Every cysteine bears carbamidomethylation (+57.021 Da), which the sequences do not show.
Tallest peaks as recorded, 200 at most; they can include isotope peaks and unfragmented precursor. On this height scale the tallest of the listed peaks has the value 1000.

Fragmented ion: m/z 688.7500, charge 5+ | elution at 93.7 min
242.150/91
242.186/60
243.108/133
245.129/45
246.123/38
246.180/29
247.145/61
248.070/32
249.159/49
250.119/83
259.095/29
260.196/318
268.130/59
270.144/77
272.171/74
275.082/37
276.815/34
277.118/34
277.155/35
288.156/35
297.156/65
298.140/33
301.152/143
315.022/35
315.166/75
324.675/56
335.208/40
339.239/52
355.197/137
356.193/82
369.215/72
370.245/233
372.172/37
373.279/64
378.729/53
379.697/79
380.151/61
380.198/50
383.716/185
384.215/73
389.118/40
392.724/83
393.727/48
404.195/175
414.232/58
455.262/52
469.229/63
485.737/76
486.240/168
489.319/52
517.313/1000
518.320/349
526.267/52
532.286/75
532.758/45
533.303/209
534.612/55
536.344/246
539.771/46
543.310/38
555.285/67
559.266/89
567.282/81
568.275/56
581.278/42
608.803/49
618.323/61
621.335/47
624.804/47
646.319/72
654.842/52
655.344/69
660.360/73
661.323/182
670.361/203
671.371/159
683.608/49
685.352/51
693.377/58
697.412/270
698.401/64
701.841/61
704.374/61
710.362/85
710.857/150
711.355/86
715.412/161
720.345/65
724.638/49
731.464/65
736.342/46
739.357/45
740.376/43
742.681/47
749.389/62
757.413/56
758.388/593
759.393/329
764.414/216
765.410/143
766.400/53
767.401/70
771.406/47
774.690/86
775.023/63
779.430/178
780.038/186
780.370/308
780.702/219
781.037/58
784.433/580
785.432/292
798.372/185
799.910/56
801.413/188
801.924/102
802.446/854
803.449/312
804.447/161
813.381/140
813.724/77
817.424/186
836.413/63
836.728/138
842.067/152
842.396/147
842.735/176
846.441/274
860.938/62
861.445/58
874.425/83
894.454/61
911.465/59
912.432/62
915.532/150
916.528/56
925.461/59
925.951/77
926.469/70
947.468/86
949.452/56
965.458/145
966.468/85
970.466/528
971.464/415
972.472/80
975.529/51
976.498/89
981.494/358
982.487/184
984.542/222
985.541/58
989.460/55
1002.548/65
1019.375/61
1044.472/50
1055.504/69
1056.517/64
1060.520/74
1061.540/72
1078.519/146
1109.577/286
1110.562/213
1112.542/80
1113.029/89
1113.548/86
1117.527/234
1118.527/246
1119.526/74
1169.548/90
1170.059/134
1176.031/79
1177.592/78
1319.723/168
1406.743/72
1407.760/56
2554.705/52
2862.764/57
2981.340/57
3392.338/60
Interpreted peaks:
242.150  int. GIA
242.186  y2-18
245.129  int. FP
249.159  int. YI-28
260.196  y2
270.144  int. SIS-18
275.082  int. NC
277.155  int. YI
288.156  int. SIS
301.152  int. SVN
339.239  int. PLK
370.245  b4
373.279  y3
392.724  b8-18^2+
414.232  int. ISVN
489.319  a5
517.313  b5
518.320  b5 iso1
536.344  y4
555.285  y9^2+
660.360  y11^2+
697.412  b7-18
715.412  b7
779.430  y6
780.038  y19^3+
780.370  y19^3+ iso1
780.702  y19^3+ iso2
781.037  y19^3+ iso3
784.433  b8-18
785.432  b8-18 iso1
802.446  b8
803.449  b8 iso1
804.447  b8 iso2
842.067  y21^3+
842.396  y21^3+ iso1
842.735  y21^3+ iso2
894.454  y7
915.532  b9
916.528  b9 iso1
925.951  y15^2+
981.494  y8
984.542  b10-18
985.541  b10-18 iso1
1002.548  b10
1055.504  y17^2+
1060.520  b19^2+
1109.577  y9
1112.542  y18^2+
1169.548  y19^2+
1170.059  y19^2+ iso1
1319.723  y11
1406.743  y12
Best candidate: KGIAFPTSISVNNCVCHFSPLKSDQDYILK isolated at M+1 [90%]
Molecular formula: C153H240N40O46S2; Calculated monoisotopic mass: 3437.7112 Da; Explained intensity: 43%; Bonds covered: 19 of 29; Source protein: Proliferation-associated protein 2G4 (PA2G4, Q9UQ80); Species: Homo sapiens; Stretches of unproven order: K1-A4, P6-T7, C14-V15, C16-F18, P20-L21, Q25-D26, L29-K30

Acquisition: The material is from Homo sapiens. Experimental condition: material: cultured cells; fraction: HILIC fraction 14. The digestion used trypsin. The fragmentation method was HCD.